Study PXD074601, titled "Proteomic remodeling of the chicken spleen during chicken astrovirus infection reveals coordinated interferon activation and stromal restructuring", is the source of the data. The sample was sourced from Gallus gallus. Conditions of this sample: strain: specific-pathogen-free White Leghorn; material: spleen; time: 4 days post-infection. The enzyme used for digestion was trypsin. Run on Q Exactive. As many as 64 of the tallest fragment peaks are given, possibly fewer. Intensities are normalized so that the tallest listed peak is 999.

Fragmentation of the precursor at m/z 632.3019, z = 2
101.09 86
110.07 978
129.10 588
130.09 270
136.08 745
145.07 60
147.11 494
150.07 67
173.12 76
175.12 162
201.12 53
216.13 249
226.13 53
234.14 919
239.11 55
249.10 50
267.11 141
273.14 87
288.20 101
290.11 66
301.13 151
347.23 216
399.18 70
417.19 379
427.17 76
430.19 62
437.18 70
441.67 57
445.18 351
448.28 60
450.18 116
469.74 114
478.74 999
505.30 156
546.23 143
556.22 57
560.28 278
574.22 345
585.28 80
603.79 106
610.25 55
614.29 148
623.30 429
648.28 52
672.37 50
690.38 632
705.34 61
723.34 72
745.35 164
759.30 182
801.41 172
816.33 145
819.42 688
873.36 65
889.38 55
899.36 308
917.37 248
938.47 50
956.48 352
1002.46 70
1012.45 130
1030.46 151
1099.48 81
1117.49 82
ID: GSYHEGQGTLSK 99%
Calculated monoisotopic mass: 1262.5891 Da | Precursor mass error: +0.1 ppm | Bond coverage: 10 of 11 | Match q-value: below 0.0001
Peaks accounted for:
mz,ion
110.07,immonium H
129.10,y1-H2O+
130.09,y1-NH3+
136.08,immonium Y
147.11,y1+
201.12,internal LS
216.13,y2-H2O+
234.14,y2+
239.11,internal HE-CO
249.10,internal HE-H2O
267.11,internal HE
273.14,internal YH-CO
290.11,b3-H2O+
301.13,internal YH
347.23,y3+
417.19,a4+
427.17,b4-H2O+
445.18,b4+
448.28,y4+
450.18,b9-H2O++
469.74,y9-H2O++
478.74,y9++
505.30,y5+
546.23,a5+
556.22,b5-H2O+
560.28,y10++
574.22,b5+
603.79,y11++
623.30,p-H2O++
672.37,y7-H2O+
690.38,y7+
759.30,b7+
801.41,y8-H2O+
816.33,b8+
819.42,y8+
889.38,a9+
899.36,b9-H2O+
917.37,b9+
938.47,y9-H2O+
956.48,y9+
1002.46,a10+
1012.45,b10-H2O+
1030.46,b10+
1099.48,b11-H2O+
1117.49,b11+